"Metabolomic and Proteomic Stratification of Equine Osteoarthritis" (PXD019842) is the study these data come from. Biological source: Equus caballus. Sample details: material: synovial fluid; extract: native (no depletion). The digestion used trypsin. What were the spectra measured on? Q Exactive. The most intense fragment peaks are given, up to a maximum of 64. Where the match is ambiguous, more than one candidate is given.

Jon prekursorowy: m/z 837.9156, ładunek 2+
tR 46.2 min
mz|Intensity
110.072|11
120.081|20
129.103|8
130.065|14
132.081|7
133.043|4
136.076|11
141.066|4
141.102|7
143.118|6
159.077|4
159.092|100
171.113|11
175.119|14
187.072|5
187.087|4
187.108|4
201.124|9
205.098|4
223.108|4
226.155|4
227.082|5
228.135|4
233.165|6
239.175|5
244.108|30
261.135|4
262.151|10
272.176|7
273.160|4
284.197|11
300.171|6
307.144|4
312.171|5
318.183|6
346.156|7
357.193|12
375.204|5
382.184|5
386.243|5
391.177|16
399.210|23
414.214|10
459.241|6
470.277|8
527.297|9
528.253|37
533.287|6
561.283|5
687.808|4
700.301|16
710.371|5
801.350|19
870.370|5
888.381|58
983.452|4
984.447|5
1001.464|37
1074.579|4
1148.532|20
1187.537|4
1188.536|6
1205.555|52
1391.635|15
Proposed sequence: LGIWGFLSTGDEHSR, probability 99%
Modifications: none | Formula: C75H111N21O23 | Calculated monoisotopic mass: 1673.8162 Da | Intensity explained: 80% | Bonds covered: 12 of 14 | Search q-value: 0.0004 | Protein: Carboxylic ester hydrolase (LOC100050685, A0A9L0SFT5) | Residues: 173-187 | Taxon: Equus caballus | Observed mass: 1673.817 Da
Assigned peaks: y1+ (175.119), y2+ (262.151), y3+ (399.210), y4+ (528.253), y6+ (700.301), y7+ (801.350), y8+ (888.381), y9+ (1001.464), y10+ (1148.532), y11+ (1205.555), y12+ (1391.635), b2+ (171.113), b3+ (284.197), b4+ (470.277), b5+ (527.297), y3-NH3+ (382.184), y8-H2O+ (870.370), y9-H2O+ (983.452), y9-NH3+ (984.447), y11-H2O+ (1187.537), y11-NH3+ (1188.536), y12-NH3++ (687.808), a2+ (143.118), int(TG-H2O) (141.066), int(TG) (159.077), int(LS) (201.124), int(GF) (205.098), int(WG) (244.108), int(IW-CO) (272.176), int(IW) (300.171), int(GFL) (318.183), int(GIW) (357.193), int(WGF) (391.177), int(GIWG) (414.214), imm. H (110.072), imm. F (120.081), imm. W (159.092)